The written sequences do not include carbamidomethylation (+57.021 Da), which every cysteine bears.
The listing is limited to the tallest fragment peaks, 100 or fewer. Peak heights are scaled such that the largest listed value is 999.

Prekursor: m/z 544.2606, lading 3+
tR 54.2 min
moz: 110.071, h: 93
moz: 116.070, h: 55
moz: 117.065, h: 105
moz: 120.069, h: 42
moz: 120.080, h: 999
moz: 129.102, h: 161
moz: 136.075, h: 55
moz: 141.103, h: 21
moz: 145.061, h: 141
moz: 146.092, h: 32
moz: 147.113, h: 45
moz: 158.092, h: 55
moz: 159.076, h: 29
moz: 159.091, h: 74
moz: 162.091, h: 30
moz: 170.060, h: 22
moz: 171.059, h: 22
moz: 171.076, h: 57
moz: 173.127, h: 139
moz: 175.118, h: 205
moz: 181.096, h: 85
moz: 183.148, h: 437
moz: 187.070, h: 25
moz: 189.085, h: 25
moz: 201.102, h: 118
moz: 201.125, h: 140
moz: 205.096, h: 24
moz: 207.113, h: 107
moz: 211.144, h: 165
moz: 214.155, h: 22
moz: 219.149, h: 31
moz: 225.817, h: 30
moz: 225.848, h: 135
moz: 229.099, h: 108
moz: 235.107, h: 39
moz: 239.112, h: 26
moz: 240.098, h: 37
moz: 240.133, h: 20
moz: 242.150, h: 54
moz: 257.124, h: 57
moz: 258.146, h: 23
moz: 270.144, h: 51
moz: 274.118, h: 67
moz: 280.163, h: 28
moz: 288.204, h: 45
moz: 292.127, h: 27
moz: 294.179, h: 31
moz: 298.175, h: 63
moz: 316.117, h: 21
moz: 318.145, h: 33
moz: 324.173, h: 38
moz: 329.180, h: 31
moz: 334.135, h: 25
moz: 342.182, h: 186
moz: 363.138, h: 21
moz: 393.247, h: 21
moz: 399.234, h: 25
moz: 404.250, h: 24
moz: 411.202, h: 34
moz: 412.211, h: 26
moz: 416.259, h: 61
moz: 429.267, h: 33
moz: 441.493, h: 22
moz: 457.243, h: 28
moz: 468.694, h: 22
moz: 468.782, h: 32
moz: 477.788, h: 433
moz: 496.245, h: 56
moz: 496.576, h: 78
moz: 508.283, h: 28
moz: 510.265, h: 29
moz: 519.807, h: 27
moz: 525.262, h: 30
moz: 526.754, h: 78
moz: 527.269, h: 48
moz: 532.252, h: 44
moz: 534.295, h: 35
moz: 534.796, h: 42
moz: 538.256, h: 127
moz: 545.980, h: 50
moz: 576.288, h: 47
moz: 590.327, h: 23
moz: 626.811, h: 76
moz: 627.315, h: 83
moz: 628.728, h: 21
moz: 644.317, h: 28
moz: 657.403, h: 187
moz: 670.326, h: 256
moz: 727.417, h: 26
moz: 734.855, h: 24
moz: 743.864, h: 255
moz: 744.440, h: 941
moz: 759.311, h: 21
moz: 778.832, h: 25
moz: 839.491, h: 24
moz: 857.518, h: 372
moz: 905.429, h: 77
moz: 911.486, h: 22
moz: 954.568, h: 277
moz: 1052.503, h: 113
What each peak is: 147.113 = y1, 404.250 = y3, 590.327 = y4, 905.429 = y7, 1052.503 = y8, 526.754 = y8 2+, 576.288 = y9 2+, 626.811 = y10 2+, 670.326 = y11 2+, 743.864 = y12 2+, 496.245 = y12 3+, 145.061 = b2, 292.127 = b3, 129.102 = y1-H2O, 258.146 = y2-H2O, 734.855 = y12-H2O 2+, 274.118 = b3-H2O, 117.065 = a2, 538.256 = precursor-H2O 3+, 120.080 = imm F, 159.091 = imm W, 496.576 = y12 3+ isotope, 627.315 = y10 2+ isotope
Plausible peptides:
  GSFSTVFGEEWKEK 99%
Mods: none
Calculated monoisotopic mass: 1629.7675 Da
Precursor mass error: -4.6 ppm
Share of listed intensity explained: 33%
Species: Homo sapiens
Precursor neutral mass: 1629.760 Da
Termini: one end was not made by the enzyme

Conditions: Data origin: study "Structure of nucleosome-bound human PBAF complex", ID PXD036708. The sample is from Homo sapiens. Conditions of this sample: strain: Expi293F; material: purified recombinant PBAF complex bound to acetylated nucleosome; treatment: DSS cross-linking with ADP-BeF3. Peptides were produced with trypsin as the protease. Measured on Q Exactive (HCD).